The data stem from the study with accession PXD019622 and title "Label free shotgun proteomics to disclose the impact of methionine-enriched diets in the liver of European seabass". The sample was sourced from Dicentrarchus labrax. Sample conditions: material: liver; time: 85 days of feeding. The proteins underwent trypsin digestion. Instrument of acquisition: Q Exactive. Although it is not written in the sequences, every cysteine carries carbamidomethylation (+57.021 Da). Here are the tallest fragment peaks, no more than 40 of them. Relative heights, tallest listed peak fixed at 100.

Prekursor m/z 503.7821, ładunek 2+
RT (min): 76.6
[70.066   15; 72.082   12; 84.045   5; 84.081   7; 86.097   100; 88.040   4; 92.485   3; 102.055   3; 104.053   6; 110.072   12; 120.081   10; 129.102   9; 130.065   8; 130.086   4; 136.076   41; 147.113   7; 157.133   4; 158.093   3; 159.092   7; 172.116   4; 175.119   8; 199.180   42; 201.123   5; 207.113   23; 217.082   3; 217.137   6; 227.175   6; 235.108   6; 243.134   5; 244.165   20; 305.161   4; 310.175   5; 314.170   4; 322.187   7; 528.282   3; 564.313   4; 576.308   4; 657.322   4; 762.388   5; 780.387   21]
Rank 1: LISEIEFR
Probability correct: 95%
PTMs: none
Calculated mass: 1005.5495 Da
Explained intensity: 51%
Bond coverage: 4 of 7
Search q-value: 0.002
Measured neutral mass: 1005.550 Da
Order not shown by the fragments: S3-E4, I5-E6
Explained peaks: 86.097 (imm(L/I)), 199.180 (a2), 780.387 (y6), 120.081 (imm(F)), 175.119 (y1), 322.187 (y2), 227.175 (b2), 84.045 (imm(E-H2O)), 243.134 (int. EI), 201.123 (int. IS), 305.161 (y2-NH3), 564.313 (y4), 217.082 (int. SE), 102.055 (imm(E)), 158.093 (y1-NH3)